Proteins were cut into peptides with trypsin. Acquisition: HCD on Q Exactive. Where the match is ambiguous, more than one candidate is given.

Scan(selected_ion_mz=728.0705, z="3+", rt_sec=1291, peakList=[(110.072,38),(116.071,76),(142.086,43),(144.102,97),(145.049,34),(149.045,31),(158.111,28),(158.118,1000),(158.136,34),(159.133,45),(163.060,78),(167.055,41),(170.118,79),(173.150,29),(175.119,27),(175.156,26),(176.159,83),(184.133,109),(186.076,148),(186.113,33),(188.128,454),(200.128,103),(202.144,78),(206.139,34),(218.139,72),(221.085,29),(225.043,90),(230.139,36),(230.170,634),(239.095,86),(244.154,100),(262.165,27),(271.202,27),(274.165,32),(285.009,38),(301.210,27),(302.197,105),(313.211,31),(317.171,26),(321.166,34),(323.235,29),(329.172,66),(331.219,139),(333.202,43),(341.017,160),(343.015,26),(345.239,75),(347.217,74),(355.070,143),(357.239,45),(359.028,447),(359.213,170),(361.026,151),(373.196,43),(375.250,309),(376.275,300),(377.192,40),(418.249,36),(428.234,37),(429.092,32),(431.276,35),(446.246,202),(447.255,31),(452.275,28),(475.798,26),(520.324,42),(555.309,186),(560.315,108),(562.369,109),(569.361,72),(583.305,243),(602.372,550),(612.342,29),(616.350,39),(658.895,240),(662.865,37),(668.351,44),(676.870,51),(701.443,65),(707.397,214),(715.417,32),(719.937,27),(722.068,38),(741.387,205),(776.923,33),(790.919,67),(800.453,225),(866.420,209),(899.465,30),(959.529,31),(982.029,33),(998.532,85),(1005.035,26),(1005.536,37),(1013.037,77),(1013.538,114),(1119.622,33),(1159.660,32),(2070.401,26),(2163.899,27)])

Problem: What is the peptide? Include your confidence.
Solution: [TMT6plex]-ESHPADK[TMT6plex]EEVPEK[TMT6plex]
Posterior probability: 99%

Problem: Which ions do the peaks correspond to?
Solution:
110.072: immonium H
230.170: tag ion
244.154: y2-H2O 2+
331.219: a1
359.213: b1
376.275: y1
418.249: a2
428.234: b2-H2O
446.246: b2
555.309: a3
583.305: b3
602.372: y3
612.342: b7 2+
616.350: internal K[TMT6plex]EE
658.895: y7 2+
668.351: b8-NH3 2+
676.870: b8 2+
701.443: y4
707.397: y8-H2O 2+
715.417: internal K[TMT6plex]EEV
722.068: parent-H2O 3+
741.387: b9 2+
790.919: b10 2+
800.453: y10 2+
866.420: b6
899.465: internal PADK[TMT6plex]EE
959.529: y6

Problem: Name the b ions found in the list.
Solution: b1, b2, b3, b6, b7, b8, b9 and b10.

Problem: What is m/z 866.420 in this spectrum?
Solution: The ion b6 gives the peak at m/z 866.420; it corresponds to the first 6 residues (ESHPAD), charge 1+.